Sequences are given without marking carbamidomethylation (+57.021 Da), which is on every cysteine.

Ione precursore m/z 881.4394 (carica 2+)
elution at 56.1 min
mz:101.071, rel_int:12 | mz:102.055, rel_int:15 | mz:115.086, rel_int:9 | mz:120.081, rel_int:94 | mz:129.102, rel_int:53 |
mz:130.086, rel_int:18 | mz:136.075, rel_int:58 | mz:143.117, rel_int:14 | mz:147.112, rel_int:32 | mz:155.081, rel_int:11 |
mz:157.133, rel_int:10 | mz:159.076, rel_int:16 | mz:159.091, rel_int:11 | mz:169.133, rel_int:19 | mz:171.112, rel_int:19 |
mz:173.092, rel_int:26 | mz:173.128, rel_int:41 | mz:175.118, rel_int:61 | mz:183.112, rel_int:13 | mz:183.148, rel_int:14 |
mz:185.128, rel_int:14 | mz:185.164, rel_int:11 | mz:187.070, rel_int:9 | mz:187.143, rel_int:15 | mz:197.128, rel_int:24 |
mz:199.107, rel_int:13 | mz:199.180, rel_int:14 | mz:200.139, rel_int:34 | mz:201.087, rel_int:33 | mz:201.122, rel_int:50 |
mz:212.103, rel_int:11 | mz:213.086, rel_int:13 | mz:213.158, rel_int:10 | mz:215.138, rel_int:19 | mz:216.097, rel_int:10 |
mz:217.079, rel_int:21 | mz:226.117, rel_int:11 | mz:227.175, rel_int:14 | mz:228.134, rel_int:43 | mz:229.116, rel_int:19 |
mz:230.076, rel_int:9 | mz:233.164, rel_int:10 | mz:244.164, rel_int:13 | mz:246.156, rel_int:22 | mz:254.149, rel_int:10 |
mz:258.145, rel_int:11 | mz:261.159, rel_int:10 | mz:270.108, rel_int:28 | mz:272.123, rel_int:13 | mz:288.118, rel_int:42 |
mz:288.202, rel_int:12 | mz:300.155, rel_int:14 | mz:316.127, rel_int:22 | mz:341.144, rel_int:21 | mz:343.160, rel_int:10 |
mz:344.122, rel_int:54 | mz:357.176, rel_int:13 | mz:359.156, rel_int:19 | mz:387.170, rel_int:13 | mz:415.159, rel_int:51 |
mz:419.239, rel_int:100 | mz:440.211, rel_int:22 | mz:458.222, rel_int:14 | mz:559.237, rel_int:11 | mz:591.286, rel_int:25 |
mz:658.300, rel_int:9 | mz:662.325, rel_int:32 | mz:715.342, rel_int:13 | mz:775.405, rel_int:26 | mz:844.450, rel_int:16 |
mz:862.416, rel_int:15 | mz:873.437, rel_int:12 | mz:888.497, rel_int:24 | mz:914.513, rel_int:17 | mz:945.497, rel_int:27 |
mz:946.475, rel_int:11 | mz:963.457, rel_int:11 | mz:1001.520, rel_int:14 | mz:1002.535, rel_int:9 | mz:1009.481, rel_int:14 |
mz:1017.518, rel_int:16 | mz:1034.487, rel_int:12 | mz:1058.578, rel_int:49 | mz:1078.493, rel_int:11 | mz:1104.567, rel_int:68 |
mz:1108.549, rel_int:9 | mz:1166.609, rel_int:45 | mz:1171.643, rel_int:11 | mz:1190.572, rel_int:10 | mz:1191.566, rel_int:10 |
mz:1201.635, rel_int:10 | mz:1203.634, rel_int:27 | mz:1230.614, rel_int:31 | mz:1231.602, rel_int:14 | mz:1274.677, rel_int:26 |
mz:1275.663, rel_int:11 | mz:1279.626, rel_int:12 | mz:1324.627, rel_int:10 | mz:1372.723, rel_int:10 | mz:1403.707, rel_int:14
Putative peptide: AESAEAVSELLAGDPFR [0.99]
Modified residues: none; Chemical formula: C76H120N20O28; Monoisotopic mass: 1760.8581 Da; Error: +3.5 ppm; Intensity explained: 35%; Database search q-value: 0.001; Order not fixed by the main ion series: A1-E2, S8-E9, G13-D14, P15-F16
Interpreted peaks: 102.055 immonium E | 120.081 immonium F | 173.092 a2 | 175.118 y1 | 201.087 b2 | 258.145 internal AVS | 270.108 b3-18 | 272.123 internal AEA | 288.118 b3 | 300.155 internal EAV | 341.144 b4-18 | 357.176 internal LAGD | 359.156 b4 | 419.239 y3 | 559.237 b6 | 591.286 y5 | 658.300 b7 | 662.325 y6 | 775.405 y7 | 888.497 y8 | 1104.567 y10 | 1203.634 y11 | 1274.677 y12 | 1403.707 y13

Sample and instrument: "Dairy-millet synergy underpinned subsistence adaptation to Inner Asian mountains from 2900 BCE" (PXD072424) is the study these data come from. Experimental condition: organism: Homo sapiens; material: dental calculus; extract: EDTA demineralization, FASP tryptic digest. The digesting enzyme was trypsin. Spectrometer: Q Exactive HF.